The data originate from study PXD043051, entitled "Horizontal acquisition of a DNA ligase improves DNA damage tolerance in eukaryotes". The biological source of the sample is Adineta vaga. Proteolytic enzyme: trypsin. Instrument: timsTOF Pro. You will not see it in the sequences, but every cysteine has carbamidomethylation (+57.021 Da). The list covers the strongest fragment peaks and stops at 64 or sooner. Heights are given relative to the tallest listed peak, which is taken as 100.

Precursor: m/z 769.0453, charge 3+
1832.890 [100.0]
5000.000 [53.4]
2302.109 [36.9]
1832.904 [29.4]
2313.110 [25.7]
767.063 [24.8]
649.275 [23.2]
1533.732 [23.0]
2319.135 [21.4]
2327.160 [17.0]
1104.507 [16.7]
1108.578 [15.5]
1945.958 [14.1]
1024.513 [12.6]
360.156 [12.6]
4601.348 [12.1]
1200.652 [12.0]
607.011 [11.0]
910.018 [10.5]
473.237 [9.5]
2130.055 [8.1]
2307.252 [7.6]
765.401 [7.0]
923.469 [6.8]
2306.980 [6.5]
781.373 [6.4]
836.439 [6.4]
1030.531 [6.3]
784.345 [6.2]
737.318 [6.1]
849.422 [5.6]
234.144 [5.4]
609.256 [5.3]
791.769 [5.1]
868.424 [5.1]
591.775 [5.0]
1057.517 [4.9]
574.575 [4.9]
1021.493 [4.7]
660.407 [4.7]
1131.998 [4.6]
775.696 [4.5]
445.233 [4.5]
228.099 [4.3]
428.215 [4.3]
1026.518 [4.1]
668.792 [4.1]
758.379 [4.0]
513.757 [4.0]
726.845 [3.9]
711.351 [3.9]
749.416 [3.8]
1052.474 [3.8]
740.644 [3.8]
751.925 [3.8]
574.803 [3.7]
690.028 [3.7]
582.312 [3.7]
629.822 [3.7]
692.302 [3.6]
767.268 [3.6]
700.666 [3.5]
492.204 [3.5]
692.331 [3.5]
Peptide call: SSANIPSAHTDTVTSMQLVMSK (fairly high)
PTMs: none
Formula: C95H161N27O35S2
Share of listed intensity explained: 29%
Bonds covered: 9 of 21
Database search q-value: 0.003
Neutral mass: 2304.114 Da
Order taken from the database: S1-A3, S7-T12, M16-M20, S21-K22
Peak labels:
1832.890 → y17
1945.958 → y18
1024.513 → y9
360.156 → b4
473.237 → b5
923.469 → y8
836.439 → y7
1030.531 → y19++
234.144 → y2
868.424 → y16++
591.775 → b12++
1057.517 → y20-NH3++
1021.493 → y19-H2O++
228.099 → b3-H2O
726.845 → b15-NH3++